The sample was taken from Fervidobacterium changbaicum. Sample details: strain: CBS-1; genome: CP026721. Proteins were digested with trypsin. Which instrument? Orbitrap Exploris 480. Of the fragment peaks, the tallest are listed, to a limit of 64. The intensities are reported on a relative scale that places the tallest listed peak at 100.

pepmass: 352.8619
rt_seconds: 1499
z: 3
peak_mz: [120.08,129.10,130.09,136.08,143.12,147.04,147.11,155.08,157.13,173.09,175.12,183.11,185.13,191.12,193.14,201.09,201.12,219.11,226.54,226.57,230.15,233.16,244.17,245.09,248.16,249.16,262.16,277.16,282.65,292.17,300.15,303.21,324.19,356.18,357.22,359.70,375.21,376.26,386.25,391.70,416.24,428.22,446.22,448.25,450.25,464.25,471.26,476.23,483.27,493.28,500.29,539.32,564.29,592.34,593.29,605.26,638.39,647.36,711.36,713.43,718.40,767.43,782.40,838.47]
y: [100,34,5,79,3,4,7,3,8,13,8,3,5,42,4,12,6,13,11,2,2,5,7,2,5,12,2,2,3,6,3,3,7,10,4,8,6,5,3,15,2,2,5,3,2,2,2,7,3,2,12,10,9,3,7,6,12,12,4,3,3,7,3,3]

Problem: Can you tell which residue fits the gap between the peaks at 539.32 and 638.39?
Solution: gap=99.07; residue=valine (V); residue mass=99.07

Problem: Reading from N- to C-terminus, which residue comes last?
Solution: Lysine, K.

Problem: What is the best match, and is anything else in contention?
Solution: AFAEVYKTK [99%]

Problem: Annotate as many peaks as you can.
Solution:
- imm F, 120.08
- y1-H2O+, 129.10
- y1-NH3+, 130.09
- imm Y, 136.08
- y1+, 147.11
- internal AE-CO, 173.09
- a2+, 191.12
- internal AE, 201.09
- b2+, 219.11
- y2-H2O+, 230.15
- y2+, 248.16
- a3+, 262.16
- internal YK, 292.17
- internal AEV, 300.15
- y6-H2O++, 375.21
- y3+, 376.26
- y8++, 493.28
- y4+, 539.32
- y5+, 638.39
- y6+, 767.43
- y7+, 838.47

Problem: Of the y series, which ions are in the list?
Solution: y1, y2, y3, y4, y5, y6, y7 and y8.

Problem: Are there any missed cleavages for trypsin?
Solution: Cleavage did not occur after K7; the total is 1.

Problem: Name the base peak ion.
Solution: m/z 120.08: imm F, the immonium ion of phenylalanine.

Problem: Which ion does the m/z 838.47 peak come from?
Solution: Ion: y7+. m/z: 838.47. Corresponds to the last 7 residues (AEVYKTK), charge 1+.